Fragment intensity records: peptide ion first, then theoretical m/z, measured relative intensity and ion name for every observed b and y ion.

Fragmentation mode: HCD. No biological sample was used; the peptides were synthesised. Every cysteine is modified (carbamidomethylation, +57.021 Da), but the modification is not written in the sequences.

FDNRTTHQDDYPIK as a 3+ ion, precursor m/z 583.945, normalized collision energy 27
147.113,368 = y1; 260.197,44 = y2; 263.103,24 = b2
357.250,154 = y3; 436.704,165 = b7++; 439.716,33 = y7++
500.733,201 = b8++; 508.246,76 = y8++; 520.313,277 = y4
533.247,23 = b4; 558.247,130 = b9++; 609.293,25 = y10++
615.760,875 = b10++; 634.294,22 = b5; 635.340,68 = y5
687.344,13 = y11++; 697.292,999 = b11++; 735.342,120 = b6
744.365,120 = y12++; 745.818,352 = b12++; 750.367,172 = y6
801.879,105 = y13++; 802.360,346 = b13++; 872.401,141 = b7
878.425,194 = y7; 1116.532,11 = y9; 1230.513,26 = b10
1393.577,29 = b11

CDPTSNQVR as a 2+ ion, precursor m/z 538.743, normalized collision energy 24
175.119,65 = y1; 276.065,629 = b2; 373.118,21 = b3
401.214,733 = y7++; 458.728,14 = y8++; 516.289,24 = y4
603.321,94 = y5; 704.369,54 = y6; 801.421,999 = y7
916.448,16 = y8

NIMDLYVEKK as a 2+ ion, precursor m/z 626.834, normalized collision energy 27
147.113,46 = y1; 228.134,407 = b2; 275.208,93 = y2
359.175,56 = b3; 404.250,61 = y3; 447.750,5 = y7++
474.202,57 = b4; 503.319,57 = y4; 513.270,144 = y8++
569.812,102 = y9++; 587.286,31 = b5; 666.382,100 = y5
750.349,19 = b6; 779.466,133 = y6; 849.417,19 = b7
894.493,304 = y7; 978.460,14 = b8; 1025.534,999 = y8
1138.618,6 = y9

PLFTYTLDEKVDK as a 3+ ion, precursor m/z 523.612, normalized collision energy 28
147.113,473 = y1; 211.144,732 = b2; 262.140,66 = y2
309.676,96 = y5++; 358.213,405 = b3; 459.260,178 = b4
474.256,230 = y8++; 555.787,320 = y9++; 606.311,340 = y10++
618.346,114 = y5; 622.324,220 = b5; 679.846,999 = y11++
723.371,139 = b6; 733.373,431 = y6; 736.388,417 = y12++
846.457,343 = y7; 947.504,227 = y8; 1110.568,98 = y9

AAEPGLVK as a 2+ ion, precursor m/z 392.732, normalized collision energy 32
143.081,698 = b2; 147.113,159 = y1; 246.181,327 = y2
257.173,132 = y5++; 272.124,46 = b3; 359.265,62 = y3
416.287,170 = y4; 513.340,999 = y5; 642.382,163 = y6
713.419,119 = y7

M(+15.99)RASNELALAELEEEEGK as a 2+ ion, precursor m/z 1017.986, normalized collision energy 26
204.134,999 = y2; 333.177,728 = y3; 462.213,219 = b4
462.219,219 = y4; 591.262,758 = y5; 601.795,289 = b11++
818.383,347 = b7; 833.389,769 = y7; 889.420,723 = b8
916.423,291 = b16++; 962.431,838 = y8; 1002.504,852 = b9
1033.468,858 = y9; 1073.541,875 = b10; 1146.552,669 = y10
1202.583,333 = b11

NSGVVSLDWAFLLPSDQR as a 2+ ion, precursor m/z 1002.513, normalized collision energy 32
175.119,48 = y1; 202.082,177 = b2; 259.104,234 = b3
303.178,343 = y2; 358.172,320 = b4; 418.204,8 = y3
457.241,75 = b5; 505.237,11 = y4; 544.273,36 = b6
602.289,999 = y5; 657.357,9 = b7; 715.373,355 = y6
772.384,45 = b8; 828.457,201 = y7; 958.463,38 = b9
975.526,290 = y8; 1029.500,37 = b10; 1046.563,230 = y9
1176.568,35 = b11; 1232.642,185 = y10; 1289.652,22 = b12
1347.669,196 = y11; 1460.753,60 = y12; 1547.785,169 = y13
1646.854,61 = y14

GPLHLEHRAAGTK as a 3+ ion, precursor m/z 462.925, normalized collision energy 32
147.113,161 = y1; 155.081,394 = b2; 248.160,41 = y2
268.166,47 = b3; 302.182,14 = y6++; 305.182,32 = y3
370.712,386 = y7++; 376.219,10 = y4; 405.224,115 = b4
435.233,111 = y8++; 447.256,41 = y5; 470.759,37 = b8++
491.775,462 = y9++; 506.278,39 = b9++; 518.309,89 = b5
541.796,61 = b10++; 560.305,999 = y10++; 570.307,160 = b11++
603.357,44 = y6; 616.847,399 = y11++; 620.831,117 = b12++
647.351,110 = b6; 665.373,10 = y12++; 740.416,123 = y7
869.459,182 = y8; 982.543,173 = y9